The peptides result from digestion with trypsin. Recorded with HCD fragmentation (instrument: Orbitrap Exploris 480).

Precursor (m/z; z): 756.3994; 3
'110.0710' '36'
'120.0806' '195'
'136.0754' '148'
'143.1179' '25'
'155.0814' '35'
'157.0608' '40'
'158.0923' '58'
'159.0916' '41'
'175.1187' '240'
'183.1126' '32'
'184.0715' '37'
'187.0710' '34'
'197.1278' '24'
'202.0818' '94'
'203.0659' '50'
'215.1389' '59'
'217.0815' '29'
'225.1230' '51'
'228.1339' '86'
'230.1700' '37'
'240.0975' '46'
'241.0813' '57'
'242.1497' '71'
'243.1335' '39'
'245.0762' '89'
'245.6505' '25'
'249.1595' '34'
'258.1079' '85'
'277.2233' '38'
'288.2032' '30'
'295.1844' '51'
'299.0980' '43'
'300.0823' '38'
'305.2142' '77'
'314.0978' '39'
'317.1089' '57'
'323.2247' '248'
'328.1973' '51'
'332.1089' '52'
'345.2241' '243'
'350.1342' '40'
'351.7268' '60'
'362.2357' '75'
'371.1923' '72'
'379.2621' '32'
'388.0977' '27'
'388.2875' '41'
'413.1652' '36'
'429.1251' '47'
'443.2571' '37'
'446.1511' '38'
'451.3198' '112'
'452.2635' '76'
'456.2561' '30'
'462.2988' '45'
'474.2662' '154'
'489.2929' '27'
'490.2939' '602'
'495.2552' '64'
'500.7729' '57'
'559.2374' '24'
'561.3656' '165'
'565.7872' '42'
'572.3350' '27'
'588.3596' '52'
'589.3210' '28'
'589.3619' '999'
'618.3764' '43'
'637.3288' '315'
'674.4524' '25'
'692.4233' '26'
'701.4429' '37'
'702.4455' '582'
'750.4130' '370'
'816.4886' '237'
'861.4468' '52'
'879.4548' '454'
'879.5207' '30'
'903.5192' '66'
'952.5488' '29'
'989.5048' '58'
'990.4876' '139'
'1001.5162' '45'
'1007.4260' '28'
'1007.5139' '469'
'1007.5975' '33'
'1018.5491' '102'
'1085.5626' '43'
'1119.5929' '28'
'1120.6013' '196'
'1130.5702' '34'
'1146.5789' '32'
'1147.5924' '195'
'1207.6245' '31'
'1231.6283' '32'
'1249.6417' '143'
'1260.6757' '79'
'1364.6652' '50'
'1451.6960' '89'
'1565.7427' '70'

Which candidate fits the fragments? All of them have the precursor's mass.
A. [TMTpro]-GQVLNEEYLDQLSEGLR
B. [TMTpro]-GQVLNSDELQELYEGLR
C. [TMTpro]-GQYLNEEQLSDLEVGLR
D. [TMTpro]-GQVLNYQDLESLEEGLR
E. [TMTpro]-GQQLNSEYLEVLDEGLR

Candidate B, [TMTpro]-GQVLNSDELQELYEGLR. Tally of matched b and y ions: 11 for A, 22 for B, 5 for C, 11 for D and 6 for E.

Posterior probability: 99%
Fragment assignments: y1 (175.1187), y2 (288.2032), y3 (345.2241), y4 (474.2662), y5 (637.3288), y6 (750.4130), y7 (879.4548), y8 (1007.5139), y9 (1120.6013), y10 (1249.6417), y11 (1364.6652), y12 (1451.6960), y13 (1565.7427), b1 (362.2357), b2 (490.2939), b3 (589.3619), b4 (702.4455), b5 (816.4886), b6 (903.5192), b7 (1018.5491), b8 (1147.5924), b9 (1260.6757), y1-NH3 (158.0923), y3-NH3 (328.1973), y4-H2O (456.2561), y7-H2O (861.4468), y8-H2O (989.5048), y8-NH3 (990.4876), y8-H2O^2 (495.2552), y10-H2O (1231.6283), b3-NH3 (572.3350), b7-NH3 (1001.5162), b8-NH3 (1130.5702), a2 (462.2988), a3 (561.3656), a4 (674.4524), a8 (1119.5929), int NS-H2O (184.0715), int EG (187.0710), int NS (202.0818), int SD (203.0659), int EL-CO (215.1389), int DE-CO (217.0815), int EL-H2O (225.1230), int QV (228.1339), int QE-H2O (240.0975), int LQ (242.1497), int EL (243.1335), int DE (245.0762), int QE (258.1079), int NSD-H2O (299.0980), int SDE-H2O (314.0978), int NSD (317.1089), int SDE (332.1089), int YEG (350.1342), int ELQ (371.1923), int NSDE (446.1511), imm. Y (136.0754), whole tag (305.2142)